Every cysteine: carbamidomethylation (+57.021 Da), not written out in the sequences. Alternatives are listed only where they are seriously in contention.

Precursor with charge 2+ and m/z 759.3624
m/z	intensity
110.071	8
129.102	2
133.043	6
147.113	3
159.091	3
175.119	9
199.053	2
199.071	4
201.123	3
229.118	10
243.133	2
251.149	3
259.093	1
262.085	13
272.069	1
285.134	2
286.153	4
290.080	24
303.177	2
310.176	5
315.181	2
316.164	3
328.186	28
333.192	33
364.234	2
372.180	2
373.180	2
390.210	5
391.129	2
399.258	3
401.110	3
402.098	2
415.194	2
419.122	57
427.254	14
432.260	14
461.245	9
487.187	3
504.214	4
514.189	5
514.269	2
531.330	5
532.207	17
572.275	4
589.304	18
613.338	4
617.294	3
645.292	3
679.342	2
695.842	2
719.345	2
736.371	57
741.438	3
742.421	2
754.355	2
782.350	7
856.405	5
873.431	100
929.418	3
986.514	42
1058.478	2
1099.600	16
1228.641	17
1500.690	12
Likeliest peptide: CEELLHFQASQR
Certainty: 99%
Elemental formula: C64H100N20O21S
Precursor error: +0.6 ppm
Bonds covered: 11 of 11
Precursor neutral mass: 1516.710 Da
Labelled peaks:
873.431	y7
419.122	b3
736.371	y6
986.514	y8
290.080	b2
589.304	y5
532.207	b4
1228.641	y10
1099.600	y9
262.085	a2
461.245	y4
175.119	y1
110.071	imm. H
782.350	b6
133.043	a1
856.405	y7-NH3
390.210	y3
286.153	y2-NH3
572.275	y5-NH3
504.214	a4
929.418	b7
645.292	b5
401.110	b3-H2O
617.294	a5
251.149	int. LH
754.355	a6
415.194	int. QASQ
373.180	y3-NH3
285.134	int. HF
364.234	int. LLH
679.342	y11 2+
391.129	a3
719.345	y6-NH3
303.177	y2
243.133	int. EL
272.069	b2-H2O
259.093	int. EE

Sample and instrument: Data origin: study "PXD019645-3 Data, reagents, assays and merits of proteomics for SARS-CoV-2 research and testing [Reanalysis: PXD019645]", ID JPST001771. Sample details: material: cells. The sample was digested using trypsin. Instrument: Orbitrap Fusion Lumos.